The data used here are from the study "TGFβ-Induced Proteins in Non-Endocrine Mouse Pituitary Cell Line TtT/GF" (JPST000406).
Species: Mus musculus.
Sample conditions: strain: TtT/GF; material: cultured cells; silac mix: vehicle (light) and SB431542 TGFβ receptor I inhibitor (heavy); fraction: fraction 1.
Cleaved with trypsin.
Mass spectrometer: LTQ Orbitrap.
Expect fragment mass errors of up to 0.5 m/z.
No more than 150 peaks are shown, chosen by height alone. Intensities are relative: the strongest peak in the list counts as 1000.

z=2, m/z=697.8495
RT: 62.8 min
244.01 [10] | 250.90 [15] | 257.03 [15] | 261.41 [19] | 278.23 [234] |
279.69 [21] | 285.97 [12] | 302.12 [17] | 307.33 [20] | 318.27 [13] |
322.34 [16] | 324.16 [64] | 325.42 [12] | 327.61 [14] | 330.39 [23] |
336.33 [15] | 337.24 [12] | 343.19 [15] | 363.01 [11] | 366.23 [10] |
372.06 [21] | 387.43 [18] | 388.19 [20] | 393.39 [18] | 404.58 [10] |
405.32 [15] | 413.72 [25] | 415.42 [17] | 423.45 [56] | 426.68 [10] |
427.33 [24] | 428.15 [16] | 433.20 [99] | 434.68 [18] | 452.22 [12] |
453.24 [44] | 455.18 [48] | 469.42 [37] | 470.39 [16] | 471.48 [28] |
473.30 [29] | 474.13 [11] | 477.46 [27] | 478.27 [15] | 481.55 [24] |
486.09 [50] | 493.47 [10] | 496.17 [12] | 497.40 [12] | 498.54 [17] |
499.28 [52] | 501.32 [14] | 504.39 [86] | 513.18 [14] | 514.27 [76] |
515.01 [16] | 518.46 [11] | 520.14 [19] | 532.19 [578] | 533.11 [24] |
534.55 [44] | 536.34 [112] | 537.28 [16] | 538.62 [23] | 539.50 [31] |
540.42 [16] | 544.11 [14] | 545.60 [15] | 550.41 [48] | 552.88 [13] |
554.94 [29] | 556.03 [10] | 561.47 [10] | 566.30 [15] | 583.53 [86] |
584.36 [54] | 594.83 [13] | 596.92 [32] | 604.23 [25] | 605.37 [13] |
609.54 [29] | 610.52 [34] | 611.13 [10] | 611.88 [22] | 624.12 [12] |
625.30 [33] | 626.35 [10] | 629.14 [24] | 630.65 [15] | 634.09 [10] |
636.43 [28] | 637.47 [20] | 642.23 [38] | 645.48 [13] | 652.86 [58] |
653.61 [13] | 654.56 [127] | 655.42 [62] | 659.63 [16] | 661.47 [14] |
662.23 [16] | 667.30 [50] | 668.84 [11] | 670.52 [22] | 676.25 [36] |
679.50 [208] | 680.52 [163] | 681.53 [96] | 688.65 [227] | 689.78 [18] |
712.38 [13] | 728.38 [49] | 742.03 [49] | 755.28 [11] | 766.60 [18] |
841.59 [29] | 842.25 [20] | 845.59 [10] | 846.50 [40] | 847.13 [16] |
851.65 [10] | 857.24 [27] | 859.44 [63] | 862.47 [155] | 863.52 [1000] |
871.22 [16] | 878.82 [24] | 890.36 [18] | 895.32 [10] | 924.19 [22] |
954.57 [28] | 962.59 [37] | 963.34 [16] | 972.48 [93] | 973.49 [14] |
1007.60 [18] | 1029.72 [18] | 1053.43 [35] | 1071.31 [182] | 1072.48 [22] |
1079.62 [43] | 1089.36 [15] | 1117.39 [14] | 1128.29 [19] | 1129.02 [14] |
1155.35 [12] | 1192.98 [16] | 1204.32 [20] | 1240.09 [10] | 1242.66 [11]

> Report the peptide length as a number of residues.
13 residues.

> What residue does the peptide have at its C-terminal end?
Lysine (K)

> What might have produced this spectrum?
1. DSDDVPMVLVGNK(+6), probability 0.98

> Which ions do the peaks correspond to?
y8	863.52
b5	532.19
p-H2O++	688.65
y5	536.34
b4	433.20
b9	972.48
b5-H2O	514.27
y3	324.16
b8	859.44
y8-NH3	846.50
y9	962.59
b10-H2O	1053.43
y11++	596.92
b5 isotope	533.11
y5 isotope	537.28
b9 isotope	973.49